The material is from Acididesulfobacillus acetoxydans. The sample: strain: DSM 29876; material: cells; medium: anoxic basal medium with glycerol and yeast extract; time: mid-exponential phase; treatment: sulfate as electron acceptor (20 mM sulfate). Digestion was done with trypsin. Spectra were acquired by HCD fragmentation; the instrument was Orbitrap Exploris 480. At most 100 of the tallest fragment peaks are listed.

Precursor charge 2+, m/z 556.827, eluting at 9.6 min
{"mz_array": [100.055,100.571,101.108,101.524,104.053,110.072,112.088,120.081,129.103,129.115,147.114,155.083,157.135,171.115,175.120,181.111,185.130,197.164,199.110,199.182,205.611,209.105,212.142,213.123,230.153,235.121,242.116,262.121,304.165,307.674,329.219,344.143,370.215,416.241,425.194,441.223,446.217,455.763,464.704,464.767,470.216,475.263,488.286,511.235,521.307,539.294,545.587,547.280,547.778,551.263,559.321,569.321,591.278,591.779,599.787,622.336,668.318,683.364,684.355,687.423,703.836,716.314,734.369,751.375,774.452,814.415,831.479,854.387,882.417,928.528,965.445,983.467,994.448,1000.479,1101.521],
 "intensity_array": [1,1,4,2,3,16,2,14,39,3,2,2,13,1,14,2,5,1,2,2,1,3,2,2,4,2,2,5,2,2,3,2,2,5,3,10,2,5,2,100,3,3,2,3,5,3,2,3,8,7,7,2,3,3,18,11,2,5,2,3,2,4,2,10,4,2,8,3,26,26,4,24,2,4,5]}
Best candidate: ALPGSKAELAR (confident)
Mods: none
Molecular formula: C48H85N15O15
Share of listed intensity explained: 41%
Taxon: Acididesulfobacillus acetoxydans
Fragment matches:
K immonium	101.108
R-NH3 immonium	112.088
R immonium	129.115
a2	157.135
y1	175.120
b2	185.130
internal PGS	242.116
y8++	416.241
y9-H2O++	455.763
y9++	464.767
y4	488.286
y10++	521.307
y5	559.321
y6	687.423
y7	774.452
y8	831.479
y9	928.528
Probable second peptide in the scan: KTMEFATQR [z=2] - b2 230.153, y4 475.263, y5 622.336, y6 751.375, y7 882.417, y8 983.467